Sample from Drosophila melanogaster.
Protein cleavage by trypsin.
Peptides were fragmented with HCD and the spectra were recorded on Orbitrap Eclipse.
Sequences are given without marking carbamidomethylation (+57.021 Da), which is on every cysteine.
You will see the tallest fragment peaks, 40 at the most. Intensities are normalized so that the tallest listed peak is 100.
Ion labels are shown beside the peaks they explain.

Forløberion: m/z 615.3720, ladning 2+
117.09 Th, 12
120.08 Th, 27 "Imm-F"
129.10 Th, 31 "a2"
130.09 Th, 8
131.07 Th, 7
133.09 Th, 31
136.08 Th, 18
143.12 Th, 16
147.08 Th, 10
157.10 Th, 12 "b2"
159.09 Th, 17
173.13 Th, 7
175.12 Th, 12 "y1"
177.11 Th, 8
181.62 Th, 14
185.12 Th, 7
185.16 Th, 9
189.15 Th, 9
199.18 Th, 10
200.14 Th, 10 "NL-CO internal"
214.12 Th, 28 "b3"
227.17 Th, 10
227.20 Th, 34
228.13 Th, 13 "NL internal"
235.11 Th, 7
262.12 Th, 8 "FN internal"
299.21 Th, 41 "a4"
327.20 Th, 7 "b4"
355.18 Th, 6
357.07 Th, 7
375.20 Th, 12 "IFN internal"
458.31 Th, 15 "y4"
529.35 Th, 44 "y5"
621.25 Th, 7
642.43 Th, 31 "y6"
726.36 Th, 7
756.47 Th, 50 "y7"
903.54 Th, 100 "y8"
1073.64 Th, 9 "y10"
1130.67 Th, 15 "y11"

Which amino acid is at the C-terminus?
R (arginine).

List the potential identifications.
1. VGGIFNLAAVLR (confident, 99%)

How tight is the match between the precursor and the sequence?
Expected m/z 615.3719; deviation +0.2 ppm.